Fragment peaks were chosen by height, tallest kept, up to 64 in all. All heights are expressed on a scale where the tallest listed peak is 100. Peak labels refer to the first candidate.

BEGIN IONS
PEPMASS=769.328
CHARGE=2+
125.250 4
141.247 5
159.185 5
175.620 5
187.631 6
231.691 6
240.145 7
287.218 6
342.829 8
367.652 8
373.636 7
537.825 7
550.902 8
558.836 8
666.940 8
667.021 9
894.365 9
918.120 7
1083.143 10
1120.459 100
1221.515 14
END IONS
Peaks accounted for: y8 = 894.37 | y10 +PE = 1120.46 | y11 +T = 1221.52
Candidates, best first:
1. GSTATPEGETEESDK [0.60]
2. anything else [0.40]

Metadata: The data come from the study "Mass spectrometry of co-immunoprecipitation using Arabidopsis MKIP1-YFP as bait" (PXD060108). The origin of the sample is Arabidopsis thaliana. Enzymatic digestion was performed using trypsin. For these measurements the instrument was Q Exactive. Fragment peaks have been charge-reduced to 1+ wherever their charge could be determined.